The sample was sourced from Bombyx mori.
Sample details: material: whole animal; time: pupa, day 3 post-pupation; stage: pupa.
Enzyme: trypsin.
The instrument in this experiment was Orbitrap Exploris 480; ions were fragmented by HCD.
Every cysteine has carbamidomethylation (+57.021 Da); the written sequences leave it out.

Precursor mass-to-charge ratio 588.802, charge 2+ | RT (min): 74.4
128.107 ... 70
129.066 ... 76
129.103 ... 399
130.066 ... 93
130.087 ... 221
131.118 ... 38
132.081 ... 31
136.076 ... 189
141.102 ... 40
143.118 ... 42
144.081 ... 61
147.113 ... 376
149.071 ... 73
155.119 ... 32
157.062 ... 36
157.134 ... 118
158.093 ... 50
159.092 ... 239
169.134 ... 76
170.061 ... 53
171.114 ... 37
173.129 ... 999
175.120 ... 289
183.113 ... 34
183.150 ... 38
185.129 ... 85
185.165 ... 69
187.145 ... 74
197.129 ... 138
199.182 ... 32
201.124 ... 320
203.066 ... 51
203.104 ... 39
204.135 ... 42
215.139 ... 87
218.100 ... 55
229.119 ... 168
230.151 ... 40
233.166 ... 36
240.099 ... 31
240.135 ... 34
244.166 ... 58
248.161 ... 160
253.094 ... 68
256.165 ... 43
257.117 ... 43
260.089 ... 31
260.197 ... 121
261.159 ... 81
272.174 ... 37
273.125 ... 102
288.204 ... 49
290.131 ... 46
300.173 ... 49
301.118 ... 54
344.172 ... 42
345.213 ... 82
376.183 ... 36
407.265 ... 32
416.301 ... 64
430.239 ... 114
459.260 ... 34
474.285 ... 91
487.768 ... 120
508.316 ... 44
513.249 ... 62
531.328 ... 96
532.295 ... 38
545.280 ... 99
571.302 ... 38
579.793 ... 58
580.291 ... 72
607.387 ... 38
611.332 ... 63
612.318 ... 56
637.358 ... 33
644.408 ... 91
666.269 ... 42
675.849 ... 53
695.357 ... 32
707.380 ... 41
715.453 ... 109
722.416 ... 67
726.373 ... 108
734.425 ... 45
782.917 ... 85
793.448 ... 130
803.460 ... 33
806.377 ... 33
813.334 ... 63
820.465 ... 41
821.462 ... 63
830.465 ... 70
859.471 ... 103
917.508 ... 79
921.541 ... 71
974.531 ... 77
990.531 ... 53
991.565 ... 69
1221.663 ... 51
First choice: WMHDLFVTK (0.90)
Mods: none
Chemical formula: C56H81N13O13S
Explained intensity: 22%
Bonds covered: 5 of 8
Protein: Phospholipid/glycerol acyltransferase domain-containing protein (A0A8R1WKN9)
Position in protein: 277-285
Matched peaks:
ion	m/z
y1-H2O	129.103
y1	147.113
immonium W	159.092
y1-NH3	130.087
y2	248.161
y7²⁺	430.239
y7	859.471
p-NH3²⁺	580.291
y6	722.416
p-H2O²⁺	579.793
a2	290.131
y2-H2O	230.151
y5	607.387
Likely also present: TVLTEGNEKGVETFLK [z=3] - b2 201.124, y2 260.197, y3 407.265, y4 508.316, y5 637.358, y7 793.448, y8 921.541